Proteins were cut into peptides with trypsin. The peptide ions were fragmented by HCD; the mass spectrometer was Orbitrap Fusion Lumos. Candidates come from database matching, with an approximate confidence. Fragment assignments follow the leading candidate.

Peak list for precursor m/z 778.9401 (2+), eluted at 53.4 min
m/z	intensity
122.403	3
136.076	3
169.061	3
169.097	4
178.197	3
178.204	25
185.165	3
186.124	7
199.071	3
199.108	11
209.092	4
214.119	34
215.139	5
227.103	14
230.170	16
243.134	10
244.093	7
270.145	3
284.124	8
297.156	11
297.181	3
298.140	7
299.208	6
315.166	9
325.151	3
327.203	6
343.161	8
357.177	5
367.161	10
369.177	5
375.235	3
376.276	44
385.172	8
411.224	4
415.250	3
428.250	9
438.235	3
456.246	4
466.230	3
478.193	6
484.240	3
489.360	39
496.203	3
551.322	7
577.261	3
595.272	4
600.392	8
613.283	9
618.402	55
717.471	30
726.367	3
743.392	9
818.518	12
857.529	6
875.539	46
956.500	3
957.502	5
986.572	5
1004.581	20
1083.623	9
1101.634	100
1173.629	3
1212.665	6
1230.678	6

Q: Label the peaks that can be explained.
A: a3 (186.124), int. EP-28 (199.108), int. EP-18 (209.092), b3 (214.119), int. LE-28 (215.139), int. EP (227.103), intact tag (230.170), int. LE (243.134), int. PEG (284.124), a4 (299.208), b4 (327.203), y1 (376.276), int. PEGT (385.172), a5 (428.250), b5-18 (438.235), b5 (456.246), int. PEGTV (484.240), y2 (489.360), y8^2+ (551.322), y3-18 (600.392), int. PEGTVE (613.283), y3 (618.402), y4 (717.471), y5 (818.518), y6-18 (857.529), y6 (875.539), y7-18 (986.572), y7 (1004.581), y8-18 (1083.623), y8 (1101.634), y9-18 (1212.665), y9 (1230.678)

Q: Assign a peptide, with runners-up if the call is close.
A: GGVLEPEGTVEIK(+229.16) (confidence 0.99)